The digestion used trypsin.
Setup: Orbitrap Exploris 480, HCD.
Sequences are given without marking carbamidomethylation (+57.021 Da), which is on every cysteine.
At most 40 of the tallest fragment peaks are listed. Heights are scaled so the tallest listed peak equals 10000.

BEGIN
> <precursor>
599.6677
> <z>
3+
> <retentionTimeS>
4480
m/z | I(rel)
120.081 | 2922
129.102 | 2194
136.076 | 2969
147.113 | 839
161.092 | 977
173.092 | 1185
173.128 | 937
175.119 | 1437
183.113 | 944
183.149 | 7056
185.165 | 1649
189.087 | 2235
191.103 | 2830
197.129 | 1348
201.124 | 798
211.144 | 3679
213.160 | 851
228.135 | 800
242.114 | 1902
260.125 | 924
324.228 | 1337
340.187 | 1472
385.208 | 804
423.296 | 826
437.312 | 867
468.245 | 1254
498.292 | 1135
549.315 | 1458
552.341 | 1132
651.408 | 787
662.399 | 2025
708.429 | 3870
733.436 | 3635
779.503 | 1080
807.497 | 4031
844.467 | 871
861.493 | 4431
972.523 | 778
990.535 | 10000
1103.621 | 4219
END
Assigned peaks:
y1 +K: 147.113
y1-H2O: 129.102
Peptide call: DGNLLNVAIELVGEGRK - weak, 60%; KNFASLQNVRVHIDR - very weak, 10%; another sequence or form - very weak, 30%
Neutral mass: 1795.981 Da